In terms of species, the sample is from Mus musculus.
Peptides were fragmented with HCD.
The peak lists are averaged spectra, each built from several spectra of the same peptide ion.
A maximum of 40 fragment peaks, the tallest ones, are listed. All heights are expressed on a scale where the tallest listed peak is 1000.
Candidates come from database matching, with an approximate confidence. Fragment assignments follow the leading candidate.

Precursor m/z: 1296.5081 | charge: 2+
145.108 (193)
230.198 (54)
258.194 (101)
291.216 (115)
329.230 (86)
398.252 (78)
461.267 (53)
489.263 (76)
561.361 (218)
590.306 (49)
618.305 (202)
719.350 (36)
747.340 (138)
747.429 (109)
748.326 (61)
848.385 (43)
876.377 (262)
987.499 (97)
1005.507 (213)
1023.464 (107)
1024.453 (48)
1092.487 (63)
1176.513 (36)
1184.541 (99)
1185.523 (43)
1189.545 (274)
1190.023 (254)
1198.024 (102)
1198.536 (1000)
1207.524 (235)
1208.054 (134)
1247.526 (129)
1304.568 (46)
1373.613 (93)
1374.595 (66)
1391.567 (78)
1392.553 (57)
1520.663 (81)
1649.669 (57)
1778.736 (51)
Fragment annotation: 145.108 tag ion | 230.198 a1+ | 258.194 b1+ | 291.216 y1+ | 329.230 b2+ | 461.267 a3+ | 489.263 b3+ | 561.361 y4+ | 590.306 a4+ | 618.305 b4+ | 719.350 a5+ | 747.340 b5+ | 747.429 y6+ | 848.385 a6+ | 876.377 b6+ | 987.499 y8-H2O+ | 1005.507 y8+ | 1023.464 b7+ | 1024.453 b7+ isotope | 1092.487 b8-H3PO4+ | 1189.545 y10-H3PO4+ | 1207.524 b9-H3PO4+ | 1247.526 parent-H3PO4++ | 1304.568 y11-H3PO4+
Call: (itraq4)-IAC(cam)EEEFS(ph)DS(ph)DEEGEGGRK(itraq4)
P(correct): 0.99
Explained intensity: 56%; Bonds covered: 11 of 18